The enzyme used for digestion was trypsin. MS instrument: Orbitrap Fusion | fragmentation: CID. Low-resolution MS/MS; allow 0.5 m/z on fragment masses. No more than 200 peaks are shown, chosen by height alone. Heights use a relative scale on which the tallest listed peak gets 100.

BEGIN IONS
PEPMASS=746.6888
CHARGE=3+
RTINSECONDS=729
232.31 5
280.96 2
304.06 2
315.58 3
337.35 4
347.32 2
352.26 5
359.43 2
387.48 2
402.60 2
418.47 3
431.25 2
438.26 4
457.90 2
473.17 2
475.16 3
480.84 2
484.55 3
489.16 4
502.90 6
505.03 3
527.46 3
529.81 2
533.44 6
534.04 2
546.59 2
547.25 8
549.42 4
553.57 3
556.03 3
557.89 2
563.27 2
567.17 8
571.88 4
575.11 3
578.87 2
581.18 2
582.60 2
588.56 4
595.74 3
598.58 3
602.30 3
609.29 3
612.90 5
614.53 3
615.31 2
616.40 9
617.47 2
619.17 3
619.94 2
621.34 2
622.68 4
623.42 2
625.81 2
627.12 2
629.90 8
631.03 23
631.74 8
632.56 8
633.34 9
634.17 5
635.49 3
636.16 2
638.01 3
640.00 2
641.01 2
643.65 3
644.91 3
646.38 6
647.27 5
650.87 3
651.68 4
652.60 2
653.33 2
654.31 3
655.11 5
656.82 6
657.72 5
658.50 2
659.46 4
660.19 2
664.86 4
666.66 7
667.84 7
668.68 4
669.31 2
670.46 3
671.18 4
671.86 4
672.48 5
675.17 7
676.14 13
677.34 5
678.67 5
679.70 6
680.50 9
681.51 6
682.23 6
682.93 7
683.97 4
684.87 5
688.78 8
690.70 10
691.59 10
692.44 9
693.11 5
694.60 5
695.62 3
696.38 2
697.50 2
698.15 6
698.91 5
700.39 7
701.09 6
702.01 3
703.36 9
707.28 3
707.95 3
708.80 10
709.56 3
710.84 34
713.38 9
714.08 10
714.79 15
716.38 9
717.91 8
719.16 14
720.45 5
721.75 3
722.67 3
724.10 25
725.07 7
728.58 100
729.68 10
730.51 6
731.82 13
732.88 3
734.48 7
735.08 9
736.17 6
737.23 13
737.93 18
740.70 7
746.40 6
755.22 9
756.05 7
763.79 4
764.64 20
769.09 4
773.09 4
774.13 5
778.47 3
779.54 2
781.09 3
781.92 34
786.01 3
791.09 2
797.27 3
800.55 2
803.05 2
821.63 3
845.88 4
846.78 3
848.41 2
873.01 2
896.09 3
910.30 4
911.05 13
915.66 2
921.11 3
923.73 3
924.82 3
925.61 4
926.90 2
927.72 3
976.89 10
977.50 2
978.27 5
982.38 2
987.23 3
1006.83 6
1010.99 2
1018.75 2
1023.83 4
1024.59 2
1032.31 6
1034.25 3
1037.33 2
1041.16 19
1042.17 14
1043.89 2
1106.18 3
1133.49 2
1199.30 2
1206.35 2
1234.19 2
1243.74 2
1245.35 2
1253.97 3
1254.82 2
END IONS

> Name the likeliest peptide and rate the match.
[+229.1629]-K[+229.1629]GSGSEQEGEDEEGGER (99%)

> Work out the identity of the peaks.
781.92 is b11^2, 724.10 is b10^2, 676.14 is y6, 911.05 is b13^2, 616.40 is a2, 713.38 is b3-H2O, 703.36 is a3, 677.34 is y6 iso1

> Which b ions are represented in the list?
b10, b11 and b13.

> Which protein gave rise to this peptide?
RNA polymerase-associated protein CTR9 homolog (CTR9, Q6PD62), residues 939 to 955.

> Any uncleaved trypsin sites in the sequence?
Uncut after K1; total 1.

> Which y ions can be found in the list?
y6.